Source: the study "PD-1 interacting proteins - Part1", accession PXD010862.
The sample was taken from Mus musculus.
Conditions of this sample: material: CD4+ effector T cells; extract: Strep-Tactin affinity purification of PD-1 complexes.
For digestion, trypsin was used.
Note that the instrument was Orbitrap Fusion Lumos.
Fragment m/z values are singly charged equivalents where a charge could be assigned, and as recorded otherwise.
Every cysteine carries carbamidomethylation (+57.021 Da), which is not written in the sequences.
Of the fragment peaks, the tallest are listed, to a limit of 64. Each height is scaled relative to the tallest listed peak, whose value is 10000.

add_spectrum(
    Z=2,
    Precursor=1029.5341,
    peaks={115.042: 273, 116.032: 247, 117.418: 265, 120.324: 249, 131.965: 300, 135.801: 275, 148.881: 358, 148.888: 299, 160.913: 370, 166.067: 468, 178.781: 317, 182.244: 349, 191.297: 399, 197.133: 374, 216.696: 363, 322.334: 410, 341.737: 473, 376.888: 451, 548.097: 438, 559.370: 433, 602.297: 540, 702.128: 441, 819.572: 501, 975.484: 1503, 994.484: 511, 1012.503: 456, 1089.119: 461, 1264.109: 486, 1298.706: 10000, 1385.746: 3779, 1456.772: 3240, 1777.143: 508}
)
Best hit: STWNLASPLLSVNVDGTQR (confidence 60%)
Measured neutral mass: 2057.054 Da
Identified fragments: y9 (975.484) | y12 +PLL (1298.706) | y13 +S (1385.746) | y14 +A (1456.772) | b5 (602.297)